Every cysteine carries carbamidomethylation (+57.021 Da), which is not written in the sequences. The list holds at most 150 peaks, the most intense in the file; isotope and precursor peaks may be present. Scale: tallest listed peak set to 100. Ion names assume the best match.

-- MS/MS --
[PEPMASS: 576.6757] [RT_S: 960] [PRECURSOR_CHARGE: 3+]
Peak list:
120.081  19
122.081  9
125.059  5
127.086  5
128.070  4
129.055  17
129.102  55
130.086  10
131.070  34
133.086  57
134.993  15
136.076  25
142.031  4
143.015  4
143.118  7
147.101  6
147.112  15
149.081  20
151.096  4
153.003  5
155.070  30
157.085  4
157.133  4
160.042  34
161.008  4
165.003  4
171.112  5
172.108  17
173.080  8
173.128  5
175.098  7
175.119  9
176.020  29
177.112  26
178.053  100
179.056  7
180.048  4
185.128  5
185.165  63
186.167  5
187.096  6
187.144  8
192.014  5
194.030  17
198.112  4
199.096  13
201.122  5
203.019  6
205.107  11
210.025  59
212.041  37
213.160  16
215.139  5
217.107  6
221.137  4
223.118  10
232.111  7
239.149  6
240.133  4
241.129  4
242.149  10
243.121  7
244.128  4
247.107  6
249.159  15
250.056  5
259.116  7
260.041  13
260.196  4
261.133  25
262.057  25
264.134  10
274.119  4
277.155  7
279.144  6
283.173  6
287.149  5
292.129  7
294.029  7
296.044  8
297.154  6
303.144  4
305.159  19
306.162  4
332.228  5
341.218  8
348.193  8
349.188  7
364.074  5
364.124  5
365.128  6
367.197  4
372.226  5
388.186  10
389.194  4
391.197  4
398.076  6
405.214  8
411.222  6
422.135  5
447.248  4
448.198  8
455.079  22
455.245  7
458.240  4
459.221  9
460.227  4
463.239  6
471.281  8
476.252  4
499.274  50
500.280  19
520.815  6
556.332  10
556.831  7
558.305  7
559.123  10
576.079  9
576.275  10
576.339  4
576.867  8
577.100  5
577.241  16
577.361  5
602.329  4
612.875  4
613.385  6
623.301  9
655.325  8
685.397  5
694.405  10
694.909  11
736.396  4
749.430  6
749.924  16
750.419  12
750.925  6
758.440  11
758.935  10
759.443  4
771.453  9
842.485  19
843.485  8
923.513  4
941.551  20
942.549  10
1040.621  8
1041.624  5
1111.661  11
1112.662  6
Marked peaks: 147.112: y1 | 332.228: y3 | 771.453: y7 | 842.485: y8 | 941.551: y9 | 471.281: y9²⁺ | 1040.621: y10 | 520.815: y10²⁺ | 1111.661: y11 | 556.332: y11²⁺ | 612.875: y12²⁺ | 694.405: y13²⁺ | 758.440: y14²⁺ | 213.160: b2 | 341.218: b3 | 129.102: y1-H2O | 130.086: y1-NH3 | 685.397: y13-H2O²⁺ | 749.430: y14-H2O²⁺ | 749.924: y14-NH3²⁺ | 185.165: a2 | 136.076: immonium Y | 186.167: a2 iso1 | 556.831: y11²⁺ iso1 | 694.909: y13²⁺ iso1 | 758.935: y14²⁺ iso1 | 759.443: y14²⁺ iso2 | 843.485: y8 iso1 | 942.549: y9 iso1 | 1041.624: y10 iso1 | 1112.662: y11 iso1
Possible peptides: {"VIQYLAVVASSHKGKK": "near certain, 99%"}
Error: -2.4 ppm | Share of listed intensity explained: 24% | Backbone bonds with an ion: 10 of 15 | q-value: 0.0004 | Organism: Mus musculus

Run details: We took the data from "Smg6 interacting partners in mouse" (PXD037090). The sample was obtained from Mus musculus. Sample details: material: testis lysate; treatment: immunoprecipitation with anti-SMG7. Peptides were produced with trypsin as the protease. How were the spectra acquired? On LTQ Orbitrap Elite, using HCD.